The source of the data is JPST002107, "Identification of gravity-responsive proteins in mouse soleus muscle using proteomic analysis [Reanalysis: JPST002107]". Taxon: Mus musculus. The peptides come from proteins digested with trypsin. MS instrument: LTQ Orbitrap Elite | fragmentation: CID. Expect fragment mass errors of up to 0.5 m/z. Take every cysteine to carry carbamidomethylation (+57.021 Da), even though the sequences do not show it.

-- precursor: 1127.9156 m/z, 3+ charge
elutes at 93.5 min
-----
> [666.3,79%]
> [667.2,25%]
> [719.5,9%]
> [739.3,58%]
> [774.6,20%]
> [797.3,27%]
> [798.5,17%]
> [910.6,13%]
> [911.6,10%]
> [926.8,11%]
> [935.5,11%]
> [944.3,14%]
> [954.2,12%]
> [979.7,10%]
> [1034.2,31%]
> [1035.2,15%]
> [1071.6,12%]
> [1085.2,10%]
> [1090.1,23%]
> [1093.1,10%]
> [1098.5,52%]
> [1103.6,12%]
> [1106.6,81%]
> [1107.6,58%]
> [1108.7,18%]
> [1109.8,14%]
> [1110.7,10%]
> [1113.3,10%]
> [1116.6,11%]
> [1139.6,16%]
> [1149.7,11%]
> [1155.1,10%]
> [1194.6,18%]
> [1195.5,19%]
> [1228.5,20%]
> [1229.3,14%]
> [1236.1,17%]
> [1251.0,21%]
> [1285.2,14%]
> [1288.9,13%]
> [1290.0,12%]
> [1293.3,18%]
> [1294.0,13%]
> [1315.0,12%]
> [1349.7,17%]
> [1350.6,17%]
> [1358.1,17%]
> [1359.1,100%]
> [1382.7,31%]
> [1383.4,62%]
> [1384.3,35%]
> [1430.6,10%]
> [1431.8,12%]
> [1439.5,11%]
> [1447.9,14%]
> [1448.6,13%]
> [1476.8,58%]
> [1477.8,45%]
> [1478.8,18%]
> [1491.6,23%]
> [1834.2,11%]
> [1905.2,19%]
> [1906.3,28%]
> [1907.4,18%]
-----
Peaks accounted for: -
Candidate peptides: not identified
Observed mass: 3380.725 Da